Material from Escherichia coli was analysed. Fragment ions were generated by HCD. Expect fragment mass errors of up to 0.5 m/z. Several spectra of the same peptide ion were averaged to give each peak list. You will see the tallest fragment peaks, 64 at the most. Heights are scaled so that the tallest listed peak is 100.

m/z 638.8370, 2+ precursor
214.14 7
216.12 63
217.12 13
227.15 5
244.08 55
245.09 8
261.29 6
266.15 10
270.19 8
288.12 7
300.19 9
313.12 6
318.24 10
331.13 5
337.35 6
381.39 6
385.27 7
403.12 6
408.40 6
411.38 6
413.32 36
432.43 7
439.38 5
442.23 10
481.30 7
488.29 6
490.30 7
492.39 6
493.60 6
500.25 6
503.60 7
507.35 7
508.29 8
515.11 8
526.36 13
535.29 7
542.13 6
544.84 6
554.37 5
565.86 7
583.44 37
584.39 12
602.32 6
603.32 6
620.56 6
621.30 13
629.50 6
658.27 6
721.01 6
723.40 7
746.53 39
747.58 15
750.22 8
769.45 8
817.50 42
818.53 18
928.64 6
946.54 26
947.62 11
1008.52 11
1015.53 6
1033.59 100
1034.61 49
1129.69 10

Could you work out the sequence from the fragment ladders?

The precursor at m/z 638.8370 with charge 2+ has a neutral mass of 1275.659 Da.

The y series is read from the C-terminus and starts from water plus a proton (19.018):
y 266.15: +247.13 = unidentified residues
y 413.32: +147.17 = F
y 526.36: +113.04 = L/I
y 583.44: +57.08 = G
y 746.53: +163.09 = Y
y 817.50: +70.97 = A
y 946.54: +129.04 = E
y 1033.59: +87.05 = S
From the last y ion to the whole peptide (MH+): 243.08 = a gap consistent with D + K/Q, or E + N, or G + W, or R + S

Starting from a proton (1.007), the b series reads from the N-terminus:
b2 244.08: +243.07 = a gap consistent with D + K/Q, or E + N, or G + W, or R + S
b3 331.13: +87.05 = S

What the steps support is [gap 243.07]SEAYGLF[gap 247.13]; they leave the rest open. Read L as L or I.

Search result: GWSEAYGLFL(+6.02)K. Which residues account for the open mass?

GW weighs 243.101, for the gap of 243.07.
L(+6.02)K weighs 247.199, for the gap of 247.13.
Total: 1275.660 Da calculated, 1275.659 Da from the precursor.

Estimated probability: 99%
Annotation: a2 = 216.12 | b2 = 244.08 | y2 = 266.15 | b3-H2O = 313.12 | b3 = 331.13 | y3 = 413.32 | b4-H2O = 442.23 | y4-H2O or y9-H2O^2 = 508.29 | y4 = 526.36 | y5 = 583.44 | y5 isotope = 584.39 | y6 = 746.53 | y6 isotope = 747.58 | y7 = 817.50 | y7 isotope = 818.53 | y8 = 946.54 | y8 isotope = 947.62 | y9-H2O = 1015.53 | y9 = 1033.59 | y9 isotope = 1034.61